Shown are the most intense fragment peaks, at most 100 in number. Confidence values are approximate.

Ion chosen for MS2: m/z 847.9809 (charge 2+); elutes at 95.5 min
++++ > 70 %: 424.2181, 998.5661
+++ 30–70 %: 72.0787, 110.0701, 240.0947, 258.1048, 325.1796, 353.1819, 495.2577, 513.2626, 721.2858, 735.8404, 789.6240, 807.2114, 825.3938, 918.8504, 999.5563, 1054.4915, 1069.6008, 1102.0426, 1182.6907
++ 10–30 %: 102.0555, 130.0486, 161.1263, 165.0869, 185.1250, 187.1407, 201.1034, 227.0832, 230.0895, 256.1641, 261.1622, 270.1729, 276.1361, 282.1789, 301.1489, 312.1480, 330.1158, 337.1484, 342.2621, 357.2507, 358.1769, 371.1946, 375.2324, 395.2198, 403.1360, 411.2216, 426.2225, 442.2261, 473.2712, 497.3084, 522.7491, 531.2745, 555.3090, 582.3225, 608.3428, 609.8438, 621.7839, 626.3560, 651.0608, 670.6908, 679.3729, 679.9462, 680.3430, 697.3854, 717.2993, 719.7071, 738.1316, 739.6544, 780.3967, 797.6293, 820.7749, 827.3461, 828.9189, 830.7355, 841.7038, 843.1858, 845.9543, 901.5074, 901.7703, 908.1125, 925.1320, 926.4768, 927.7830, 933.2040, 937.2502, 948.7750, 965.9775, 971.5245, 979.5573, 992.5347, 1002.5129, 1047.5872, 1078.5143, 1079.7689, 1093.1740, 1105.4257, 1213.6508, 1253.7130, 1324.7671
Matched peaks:
- 901.5074: y7+
- 998.5661: y8+
- 1069.6008: y9+
- 1182.6907: y10+
- 1253.7130: y11+
- 1324.7671: y12+
- 258.1048: b2+
- 371.1946: b3+
- 442.2261: b4+
- 513.2626: b5+
- 626.3560: b6+
- 697.3854: b7+
- 240.0947: b2-H2O+
- 353.1819: b3-H2O+
- 424.2181: b4-H2O+
- 495.2577: b5-H2O+
- 608.3428: b6-H2O+
- 679.3729: b7-H2O+
- 102.0555: a1+
- 256.1641: internal LAA
- 282.1789: internal IAP
Sequences that fit:
1) EQLAAIAPALE(me)QLWK [weak, 60%]
2) EQLAAIAPALEQLWK(me) [very weak, 20%]
Too few site-determining ions to place the modification firmly.
Source protein: 65-kDa microtubule-associated protein 1 (L484_012448, W9R8X5); Observed mass: 1693.947 Da

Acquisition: The specimen is from Morus alba. Recorded for this sample: material: suspension culture cells; extract: total protein, phenol extraction, tryptic digest; treatment: control (unelicited); time: 72 h. The sample was digested using trypsin. For these measurements the instrument was 6550 iFunnel Q-TOF LC/MS and fragmentation was done by CID.